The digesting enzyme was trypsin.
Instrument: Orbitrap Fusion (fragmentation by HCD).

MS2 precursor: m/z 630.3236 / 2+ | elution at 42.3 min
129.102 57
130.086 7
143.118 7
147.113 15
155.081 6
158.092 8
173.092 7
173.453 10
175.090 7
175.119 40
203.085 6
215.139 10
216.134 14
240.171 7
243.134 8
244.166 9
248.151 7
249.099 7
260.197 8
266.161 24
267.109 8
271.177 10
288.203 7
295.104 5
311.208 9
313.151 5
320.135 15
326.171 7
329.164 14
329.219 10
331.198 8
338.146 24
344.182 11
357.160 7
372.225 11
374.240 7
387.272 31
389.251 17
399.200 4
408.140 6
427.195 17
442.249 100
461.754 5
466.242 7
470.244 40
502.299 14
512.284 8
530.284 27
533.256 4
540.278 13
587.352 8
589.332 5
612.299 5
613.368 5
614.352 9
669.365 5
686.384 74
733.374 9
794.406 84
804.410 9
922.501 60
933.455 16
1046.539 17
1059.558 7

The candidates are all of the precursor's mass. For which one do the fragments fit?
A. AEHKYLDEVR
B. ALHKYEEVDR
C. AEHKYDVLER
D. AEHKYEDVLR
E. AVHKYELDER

Pick D, AEHKYEDVLR.

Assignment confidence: very strong
Matched peaks: y6 = 794.41; y7 = 922.50; y1 = 175.12; y3 = 387.27; y8++ = 530.28; b3 = 338.15; b3-H2O = 320.14; y4 = 502.30; y2-NH3 = 271.18; y1-NH3 = 158.09; y2 = 288.20; a2 = 173.09; b4 = 466.24; y8 = 1059.56; int. YED = 408.14; y7++ = 461.75